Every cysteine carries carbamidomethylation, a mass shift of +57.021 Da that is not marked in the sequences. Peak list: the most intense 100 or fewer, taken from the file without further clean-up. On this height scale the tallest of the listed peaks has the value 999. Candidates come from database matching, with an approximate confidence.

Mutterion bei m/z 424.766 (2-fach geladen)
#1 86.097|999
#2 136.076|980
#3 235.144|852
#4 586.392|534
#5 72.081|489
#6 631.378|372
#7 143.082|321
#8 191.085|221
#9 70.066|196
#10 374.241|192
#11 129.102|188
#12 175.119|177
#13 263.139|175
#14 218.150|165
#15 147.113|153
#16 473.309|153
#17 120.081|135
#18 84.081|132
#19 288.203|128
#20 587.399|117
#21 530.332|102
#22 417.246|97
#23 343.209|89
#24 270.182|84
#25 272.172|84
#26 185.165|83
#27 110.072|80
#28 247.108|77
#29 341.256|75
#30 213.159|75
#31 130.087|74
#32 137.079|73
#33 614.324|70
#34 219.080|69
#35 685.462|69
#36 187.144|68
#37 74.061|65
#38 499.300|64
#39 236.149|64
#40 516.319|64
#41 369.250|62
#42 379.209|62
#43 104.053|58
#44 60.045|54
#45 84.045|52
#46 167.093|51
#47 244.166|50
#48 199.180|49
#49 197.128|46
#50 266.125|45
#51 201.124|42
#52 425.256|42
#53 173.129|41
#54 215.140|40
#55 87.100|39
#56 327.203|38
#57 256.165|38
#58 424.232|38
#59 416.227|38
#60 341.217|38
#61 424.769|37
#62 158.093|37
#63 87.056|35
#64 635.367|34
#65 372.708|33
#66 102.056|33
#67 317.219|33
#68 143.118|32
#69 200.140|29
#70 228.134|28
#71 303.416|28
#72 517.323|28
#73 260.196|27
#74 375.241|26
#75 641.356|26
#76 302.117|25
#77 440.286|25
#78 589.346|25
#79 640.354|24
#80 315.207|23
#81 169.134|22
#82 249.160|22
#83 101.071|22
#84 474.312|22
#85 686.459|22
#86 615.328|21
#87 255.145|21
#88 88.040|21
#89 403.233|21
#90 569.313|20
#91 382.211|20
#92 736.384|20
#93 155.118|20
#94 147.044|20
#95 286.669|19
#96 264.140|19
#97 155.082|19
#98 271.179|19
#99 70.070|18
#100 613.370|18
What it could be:
#1 YVLVGVAK	0.99
Mods: none
Chemical formula: C41H69N9O10
Explained intensity: 64%
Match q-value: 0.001
Observed mass: 847.517 Da
Peptide ends: one end was not made by the enzyme
Order not shown by the fragments: none
Interpreted peaks:
mz,ion
147.11,y1
218.15,y2
317.22,y3
374.24,y4
473.31,y5
586.39,y6
685.46,y7
263.14,b2
631.38,b6
129.10,y1-H2O
130.09,y1-NH3
200.14,y2-H2O
201.12,y2-NH3
613.37,b6-H2O
235.14,a2
424.77,p(2+)
185.17,int(VL-CO)
213.16,int(VL)
228.13,int(GVA)
256.17,int(VGV)
270.18,int(LVG)
327.20,int(VGVA)
369.25,int(VLVG)
72.08,imm(V)
84.08,imm(K-NH3)
86.10,imm(L/I)
136.08,imm(Y)
87.10,imm(L/I)+i
137.08,imm(Y)+i
236.15,a2+i
264.14,b2+i
375.24,y4+i
474.31,y5+i
587.40,y6+i
686.46,y7+i

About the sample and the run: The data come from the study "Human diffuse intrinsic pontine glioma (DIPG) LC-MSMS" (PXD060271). The material is from Homo sapiens. Sample details: material: cells; extract: anti-Flag immunoprecipitation. Digestion was done with trypsin. Acquisition: HCD on Q Exactive HF.